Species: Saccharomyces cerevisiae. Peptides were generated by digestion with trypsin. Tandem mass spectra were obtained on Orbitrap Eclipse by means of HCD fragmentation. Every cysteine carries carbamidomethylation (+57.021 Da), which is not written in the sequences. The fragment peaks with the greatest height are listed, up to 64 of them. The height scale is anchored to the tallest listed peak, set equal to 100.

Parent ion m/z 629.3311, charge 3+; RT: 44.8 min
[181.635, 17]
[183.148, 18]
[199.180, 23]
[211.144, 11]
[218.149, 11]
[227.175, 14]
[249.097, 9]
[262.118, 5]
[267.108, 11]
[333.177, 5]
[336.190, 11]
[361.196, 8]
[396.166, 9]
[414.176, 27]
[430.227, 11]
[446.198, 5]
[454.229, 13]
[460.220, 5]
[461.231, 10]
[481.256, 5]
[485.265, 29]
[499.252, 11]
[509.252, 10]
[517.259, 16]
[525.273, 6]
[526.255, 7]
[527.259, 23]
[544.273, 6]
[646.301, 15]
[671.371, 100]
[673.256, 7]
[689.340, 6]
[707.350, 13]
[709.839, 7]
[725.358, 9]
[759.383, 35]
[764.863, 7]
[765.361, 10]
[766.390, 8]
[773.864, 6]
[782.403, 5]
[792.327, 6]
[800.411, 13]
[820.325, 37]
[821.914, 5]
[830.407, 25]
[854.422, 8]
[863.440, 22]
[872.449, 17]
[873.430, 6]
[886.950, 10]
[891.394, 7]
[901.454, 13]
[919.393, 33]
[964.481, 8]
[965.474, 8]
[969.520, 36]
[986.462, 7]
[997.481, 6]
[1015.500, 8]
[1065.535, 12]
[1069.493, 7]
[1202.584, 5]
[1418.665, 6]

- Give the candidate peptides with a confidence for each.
  ILIQSEHTTPYLEWR (99%)

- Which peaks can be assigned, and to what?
  361.196 = y2+ | 766.390 = y5+ | 863.440 = y6+ | 964.481 = y7+ | 1065.535 = y8+ | 1202.584 = y9+ | 1418.665 = y11+ | 709.839 = y11++ | 773.864 = y12++ | 830.407 = y13++ | 886.950 = y14++ | 227.175 = b2+ | 764.863 = y12-H2O++ | 765.361 = y12-NH3++ | 199.180 = a2+